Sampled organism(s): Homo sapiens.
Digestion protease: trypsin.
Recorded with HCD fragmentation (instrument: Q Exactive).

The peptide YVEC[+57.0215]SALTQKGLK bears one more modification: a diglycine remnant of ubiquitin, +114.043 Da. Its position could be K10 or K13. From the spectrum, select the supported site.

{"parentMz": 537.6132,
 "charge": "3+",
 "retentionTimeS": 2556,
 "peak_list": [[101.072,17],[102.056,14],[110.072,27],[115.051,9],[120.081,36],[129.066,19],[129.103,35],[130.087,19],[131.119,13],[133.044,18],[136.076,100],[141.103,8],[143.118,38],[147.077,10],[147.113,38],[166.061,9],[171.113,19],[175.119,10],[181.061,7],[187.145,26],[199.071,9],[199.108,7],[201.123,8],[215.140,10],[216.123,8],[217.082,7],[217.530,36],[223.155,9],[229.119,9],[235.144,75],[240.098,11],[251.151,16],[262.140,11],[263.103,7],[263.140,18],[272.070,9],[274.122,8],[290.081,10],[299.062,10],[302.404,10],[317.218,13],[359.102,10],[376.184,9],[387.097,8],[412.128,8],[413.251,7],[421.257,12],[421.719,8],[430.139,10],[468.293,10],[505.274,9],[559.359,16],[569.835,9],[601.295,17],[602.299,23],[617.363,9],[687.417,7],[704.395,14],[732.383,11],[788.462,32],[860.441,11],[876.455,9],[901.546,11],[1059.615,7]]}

Localization to K10 is in line with y1 at 147.113 and y3 at 317.218; localization to K13 is not. The site of modification is K10; the peptide is YVEC[+57.0215]SALTQK[+114.0429]GLK.

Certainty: 0.99
Interpreted peaks: [(101.072, "imm(Q)"), (102.056, "imm(E)"), (129.103, "y1-H2O"), (130.087, "y1-NH3"), (133.044, "imm(C(cam))"), (136.076, "imm(Y)"), (147.113, "y1"), (235.144, "a2"), (263.140, "b2"), (317.218, "y3"), (413.251, "internal-K[+114.0429]GL"), (559.359, "y4"), (687.417, "y5"), (788.462, "y6"), (901.546, "y7"), (1059.615, "y9")]